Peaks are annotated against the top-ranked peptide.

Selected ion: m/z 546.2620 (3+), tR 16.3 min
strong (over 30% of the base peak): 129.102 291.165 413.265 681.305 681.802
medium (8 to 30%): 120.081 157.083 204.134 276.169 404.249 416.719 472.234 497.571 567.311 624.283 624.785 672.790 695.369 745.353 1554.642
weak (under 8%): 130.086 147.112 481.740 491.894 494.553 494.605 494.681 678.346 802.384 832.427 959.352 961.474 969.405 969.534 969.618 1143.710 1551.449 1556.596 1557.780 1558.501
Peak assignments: 147.112 (y1 +K), 204.134 (y2 +G), 291.165 (y3 +S), 404.249 (y4 +I), 567.311 (y5 +Y), 695.369 (y6 +Q), 832.427 (y7 +H), 416.719 (y7^2+), 961.474 (y8 +E), 624.283 (y11^2+ +GND), 681.305 (y12^2+ +N), 745.353 (y13^2+ +K), 276.169 (b2 +FK), 129.102 (y1-18), 130.086 (y1-17), 678.346 (y6-17), 472.234 (y8-18^2+), 672.790 (y12-17^2+), 120.081 (immonium F), 624.785 (y11^2+ 13C)
Peptide: FKNGNDEHQYISGK, almost certain, 99%
Mods: none | Molecular formula: C71H105N21O24 | Theoretical neutral mass: 1635.7641 Da | Precursor mass error: +0.0 ppm | Bond coverage: 11 of 13 | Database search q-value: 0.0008 | Organism: Spironucleus salmonicida | Residues whose order the peaks leave open: G4-D6

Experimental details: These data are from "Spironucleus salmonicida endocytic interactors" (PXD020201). The analysed material came from Spironucleus salmonicida. The study looks at the endocytic system of Giardia lamblia and related metamonads, including clathrin heavy chain (CHC) and light chain across lineages. For Spironucleus salmonicida, HA-tagged CHC interactors were identified by native (non-cross-linked) co-immunoprecipitation, with co-IPs from non-transgenic wild-type parasites as controls. The sample: extract: native anti-HA co-immunoprecipitation eluate. Digestion was done with trypsin. Mass spectrometer: Orbitrap Fusion Lumos.